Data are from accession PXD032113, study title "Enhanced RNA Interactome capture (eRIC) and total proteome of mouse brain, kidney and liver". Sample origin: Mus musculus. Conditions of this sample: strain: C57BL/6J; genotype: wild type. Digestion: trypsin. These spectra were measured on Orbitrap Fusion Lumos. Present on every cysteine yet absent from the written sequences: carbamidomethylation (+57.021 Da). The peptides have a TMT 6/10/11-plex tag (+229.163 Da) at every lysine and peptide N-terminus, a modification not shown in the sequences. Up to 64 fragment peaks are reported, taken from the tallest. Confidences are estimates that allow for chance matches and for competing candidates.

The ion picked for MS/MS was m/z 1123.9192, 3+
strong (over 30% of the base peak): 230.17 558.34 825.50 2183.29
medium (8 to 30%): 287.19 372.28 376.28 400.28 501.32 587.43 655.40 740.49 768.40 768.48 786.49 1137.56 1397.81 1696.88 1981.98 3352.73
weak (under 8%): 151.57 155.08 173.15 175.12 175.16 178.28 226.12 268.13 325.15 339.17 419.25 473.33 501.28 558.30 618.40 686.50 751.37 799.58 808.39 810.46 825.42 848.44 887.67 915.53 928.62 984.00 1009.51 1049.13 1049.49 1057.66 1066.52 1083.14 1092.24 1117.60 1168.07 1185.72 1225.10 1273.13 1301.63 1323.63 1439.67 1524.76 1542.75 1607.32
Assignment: GLTGPIGPP[Oxidation]GP[Oxidation]AGAP[Oxidation]GDKGEAGPSGPP[Oxidation]GPTGAR
Est. probability: 0.55
Next best: GLTGPIGP[Oxidation]P[Oxidation]GPAGAP[Oxidation]GDKGEAGPSGPP[Oxidation]GPTGAR [0.10]; another sequence or form [0.35]
The fragments leave the site open.
Fragment ions, taking the likeliest candidate: y1+ 175.12; internal AGP 226.12; intact tag 230.17; internal GPP[Oxidation] 268.13; b1+ 287.19; internal GPP[Oxidation]G 325.15; internal PSGP 339.17; a2+ 372.28; b2+ 400.28; a3+ 473.33; y5+ 501.28; b3+ 501.32; y6+ 558.30; b4+ 558.34; b5+ 655.40; a6+ 740.49; y8-NH3+ 751.37; y8+ 768.40; b6+ 768.48; y9-NH3+ 808.39; y9+ 825.42; b7+ 825.50; y11+ 1009.51; y12-NH3+ 1049.49; y12+ 1066.52; y13+ 1137.56; y24++ 1168.07; y26++ 1273.13; y27++ 1301.63; y15+ 1323.63